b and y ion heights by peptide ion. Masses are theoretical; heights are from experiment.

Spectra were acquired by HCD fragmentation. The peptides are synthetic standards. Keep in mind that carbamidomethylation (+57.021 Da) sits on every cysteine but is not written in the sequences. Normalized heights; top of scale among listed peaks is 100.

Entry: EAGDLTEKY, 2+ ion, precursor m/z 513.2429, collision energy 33
(182.08,63) [y1]
(201.09,15) [b2]
(310.18,100) [y2]
(327.18,7) [y5 2+]
(373.14,5) [b4]
(439.22,38) [y3]
(540.27,92) [y4]
(653.35,45) [y5]
(768.38,13) [y6]
(825.40,55) [y7]
(896.44,13) [y8]

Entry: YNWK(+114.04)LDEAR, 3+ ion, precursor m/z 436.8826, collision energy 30
(175.12,15) [y1]
(245.62,1) [y4 2+]
(246.16,43) [y2]
(278.11,33) [b2]
(353.67,3) [b4 2+]
(375.20,47) [y3]
(423.23,8) [y6 2+]
(464.19,11) [b3]
(490.23,100) [y4]
(516.27,23) [y7 2+]
(573.29,2) [y8 2+]
(603.31,100) [y5]
(706.33,5) [b4]
(845.45,12) [y6]

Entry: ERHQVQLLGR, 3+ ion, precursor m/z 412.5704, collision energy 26
(175.12,9) [y1]
(212.11,4) [b3 2+]
(229.66,2) [y4 2+]
(232.14,28) [y2]
(276.14,78) [b4 2+]
(286.15,12) [b2]
(325.67,32) [b5 2+]
(343.22,2) [y6 2+]
(345.22,62) [y3]
(389.70,56) [b6 2+]
(423.21,39) [b3]
(446.24,12) [b7 2+]
(458.31,99) [y4]
(475.78,4) [y8 2+]
(502.79,2) [b8 2+]
(551.27,47) [b4]
(553.83,2) [y9 2+]
(586.37,100) [y5]
(650.34,28) [b5]
(685.44,21) [y6]
(778.40,8) [b6]
(813.49,4) [y7]
(891.48,2) [b7]

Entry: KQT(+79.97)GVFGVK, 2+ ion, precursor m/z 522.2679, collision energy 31
(147.11,100) [y1]
(246.18,18) [y2]
(257.16,48) [b2]
(303.20,40) [y3]
(438.17,13) [b3]
(449.22,5) [b8 2+]
(450.27,58) [y4]
(458.22,2) [y8 2+]
(549.34,5) [y5]
(594.26,16) [b5]
(606.36,95) [y6]
(741.33,10) [b6]
(787.38,8) [y7]
(798.35,32) [b7]
(897.42,26) [b8]
(915.43,6) [y8]

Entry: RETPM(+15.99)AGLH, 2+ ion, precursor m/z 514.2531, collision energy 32
(156.08,100) [y1]
(269.16,8) [y2]
(286.15,2) [b2]
(316.15,4) [b5 2+]
(326.18,5) [y3]
(351.67,5) [b6 2+]
(380.18,5) [b7 2+]
(387.20,4) [b3]
(397.22,5) [y4]
(631.29,5) [b5]
(641.31,3) [y6]
(702.32,3) [b6]
(759.35,15) [b7]
(872.43,31) [b8]

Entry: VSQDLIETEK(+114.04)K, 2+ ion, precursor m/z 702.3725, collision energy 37
(147.11,8) [y1]
(187.11,13) [b2]
(315.17,7) [b3]
(389.25,100) [y2]
(430.19,24) [b4]
(518.29,22) [y3]
(543.28,6) [b5]
(619.34,63) [y4]
(748.38,78) [y5]
(861.47,64) [y6]
(974.55,25) [y7]
(1089.58,31) [y8]
(1217.64,3) [y9]
(1304.67,6) [y10]

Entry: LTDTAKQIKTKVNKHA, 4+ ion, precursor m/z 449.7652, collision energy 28
(215.14,10) [b2]
(227.11,13) [y2]
(399.24,3) [y7 2+]
(432.27,3) [y11 3+]
(455.95,3) [y12 3+]
(463.28,2) [y8 2+]
(469.25,1) [y4]
(489.63,15) [y13 3+]
(519.82,2) [y9 2+]
(523.98,1) [b14 3+]
(527.97,68) [y14 3+]
(561.66,100) [y15 3+]
(568.32,2) [y5]
(569.67,1) [b15 3+]
(583.85,3) [y10 2+]
(647.90,3) [y11 2+]
(683.42,3) [y12 2+]
(733.94,4) [y13 2+]
(797.46,2) [y7]

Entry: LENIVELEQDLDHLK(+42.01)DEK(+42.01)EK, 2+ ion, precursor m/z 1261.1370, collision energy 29
(243.13,11) [b2]
(357.18,100) [b3]
(446.26,31) [y3]
(470.26,64) [b4]
(569.33,34) [b5]
(575.30,56) [y4]
(690.33,57) [y5]
(698.37,39) [b6]
(811.46,12) [b7]
(860.44,36) [y6]
(973.52,25) [y7]
(976.98,15) [y15 2+]
(1026.51,13) [y16 2+]
(1110.58,46) [y8]
(1140.07,17) [y18 2+]
(1225.61,13) [y9]
(1338.69,12) [y10]
(1453.72,28) [y11]
(1710.82,17) [y13]
(1823.90,13) [y14]